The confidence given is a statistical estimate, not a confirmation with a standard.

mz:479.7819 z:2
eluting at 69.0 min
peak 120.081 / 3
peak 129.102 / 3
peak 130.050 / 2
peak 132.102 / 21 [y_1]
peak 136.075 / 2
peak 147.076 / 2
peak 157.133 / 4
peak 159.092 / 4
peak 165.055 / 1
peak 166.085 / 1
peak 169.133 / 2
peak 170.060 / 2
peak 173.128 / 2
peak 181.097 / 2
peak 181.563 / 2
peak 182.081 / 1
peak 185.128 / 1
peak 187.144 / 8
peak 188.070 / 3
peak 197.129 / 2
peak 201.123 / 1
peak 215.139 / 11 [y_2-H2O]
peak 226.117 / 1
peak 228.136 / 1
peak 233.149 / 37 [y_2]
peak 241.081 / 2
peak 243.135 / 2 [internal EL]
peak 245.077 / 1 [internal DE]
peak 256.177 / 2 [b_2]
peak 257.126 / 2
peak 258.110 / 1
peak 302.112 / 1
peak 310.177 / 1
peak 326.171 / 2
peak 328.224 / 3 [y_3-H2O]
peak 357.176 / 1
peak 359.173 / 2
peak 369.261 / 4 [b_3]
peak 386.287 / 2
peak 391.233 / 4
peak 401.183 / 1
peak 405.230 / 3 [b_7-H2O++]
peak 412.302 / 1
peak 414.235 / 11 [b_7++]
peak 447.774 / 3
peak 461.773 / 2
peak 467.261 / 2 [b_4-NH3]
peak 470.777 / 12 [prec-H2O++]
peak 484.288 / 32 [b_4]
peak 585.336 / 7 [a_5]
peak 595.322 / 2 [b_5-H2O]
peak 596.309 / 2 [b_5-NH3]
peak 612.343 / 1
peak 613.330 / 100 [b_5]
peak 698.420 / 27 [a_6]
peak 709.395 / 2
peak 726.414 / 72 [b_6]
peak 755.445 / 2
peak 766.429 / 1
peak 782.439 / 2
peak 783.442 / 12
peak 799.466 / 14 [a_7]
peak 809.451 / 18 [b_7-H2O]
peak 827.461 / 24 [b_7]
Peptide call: RVLDELTL (confidence 0.85); else RVLDEITL (confidence 0.15)
Modifications: none
Elemental formula: C42H75N11O14
Monoisotopic mass: 957.5495 Da
Matched intensity: 81%
Backbone bonds with an ion: 6 of 7
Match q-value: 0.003
Observed mass: 957.549 Da
Peptide ends: one end was not made by the enzyme

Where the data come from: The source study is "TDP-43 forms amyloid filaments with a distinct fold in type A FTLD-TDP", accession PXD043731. Material from Homo sapiens was analysed. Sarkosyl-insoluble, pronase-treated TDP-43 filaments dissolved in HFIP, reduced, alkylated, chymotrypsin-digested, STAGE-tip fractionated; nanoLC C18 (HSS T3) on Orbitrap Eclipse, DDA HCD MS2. Digestion: chymotrypsin. MS/MS on Orbitrap Eclipse, fragmentation by HCD.